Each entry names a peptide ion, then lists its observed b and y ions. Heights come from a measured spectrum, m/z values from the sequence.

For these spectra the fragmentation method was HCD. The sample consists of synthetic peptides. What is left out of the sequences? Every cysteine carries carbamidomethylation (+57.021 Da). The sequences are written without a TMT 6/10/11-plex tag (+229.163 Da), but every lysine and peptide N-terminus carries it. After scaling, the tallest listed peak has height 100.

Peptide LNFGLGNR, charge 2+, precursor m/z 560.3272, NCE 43
- {175.119, 85%} <y1+>
- {289.162, 8%} <y2+>
- {343.254, 48%} <b1+>
- {346.183, 13%} <y3+>
- {457.297, 93%} <b2+>
- {459.267, 8%} <y4+>
- {516.289, 24%} <y5+>
- {604.366, 30%} <b3+>
- {661.387, 100%} <b4+>
- {663.357, 22%} <y6+>
- {774.471, 19%} <b5+>
- {777.400, 32%} <y7+>
- {831.493, 14%} <b6+>

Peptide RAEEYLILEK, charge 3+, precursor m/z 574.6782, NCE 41
- {193.639, 4%} <b1++>
- {293.679, 18%} <b3++>
- {358.200, 85%} <b4++>
- {376.276, 62%} <y1+>
- {386.271, 4%} <b1+>
- {439.732, 78%} <b5++>
- {457.308, 1%} <b2+>
- {496.274, 60%} <b6++>
- {504.321, 4%} <y6++>
- {505.318, 92%} <y2+>
- {552.816, 15%} <b7++>
- {586.351, 8%} <b3+>
- {609.358, 5%} <b8++>
- {618.402, 100%} <y3+>
- {673.880, 1%} <b9++>
- {715.394, 35%} <b4+>
- {731.486, 35%} <y4+>
- {844.570, 5%} <y5+>
- {878.457, 46%} <b5+>
- {991.541, 38%} <b6+>
- {1007.634, 2%} <y6+>
- {1104.625, 10%} <b7+>

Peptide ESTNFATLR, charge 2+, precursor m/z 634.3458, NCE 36
- {175.119, 63%} <y1+>
- {288.203, 9%} <y2+>
- {359.213, 24%} <b1+>
- {389.251, 4%} <y3+>
- {446.245, 11%} <b2+>
- {460.288, 6%} <y4+>
- {547.292, 16%} <b3+>
- {607.356, 8%} <y5+>
- {661.335, 100%} <b4+>
- {721.399, 10%} <y6+>
- {808.404, 60%} <b5+>
- {822.447, 11%} <y7+>
- {879.441, 50%} <b6+>
- {909.479, 53%} <y8+>
- {980.489, 32%} <b7+>

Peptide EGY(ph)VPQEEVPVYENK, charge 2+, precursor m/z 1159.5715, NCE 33
- {359.213, 18%} <b1+>
- {376.276, 41%} <y1+>
- {416.234, 5%} <b2+>
- {490.319, 26%} <y2+>
- {619.361, 15%} <y3+>
- {659.264, 45%} <b3+>
- {758.332, 93%} <b4+>
- {782.425, 29%} <y4+>
- {855.385, 3%} <b5+>
- {881.493, 2%} <y5+>
- {978.546, 100%} <y6+>
- {983.444, 11%} <b6+>
- {1077.614, 19%} <y7+>
- {1112.486, 12%} <b7+>
- {1206.657, 10%} <y8+>
- {1241.529, 20%} <b8+>
- {1335.699, 9%} <y9+>
- {1340.597, 39%} <b9+>
- {1536.719, 6%} <b11+>
- {1560.811, 56%} <y11+>
- {1659.879, 4%} <y12+>
- {1828.824, 3%} <b13+>
- {1959.930, 3%} <y14+>

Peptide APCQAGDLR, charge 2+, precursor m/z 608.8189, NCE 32
- {175.119, 11%} <y1+>
- {288.203, 100%} <y2+>
- {301.207, 27%} <b1+>
- {458.719, 4%} <y8++>
- {531.289, 1%} <y5+>
- {558.291, 2%} <b3+>
- {659.347, 1%} <y6+>
- {686.349, 3%} <b4+>
- {757.386, 3%} <b5+>
- {814.408, 2%} <b6+>
- {916.431, 28%} <y8+>
- {929.435, 77%} <b7+>
- {1042.519, 4%} <b8+>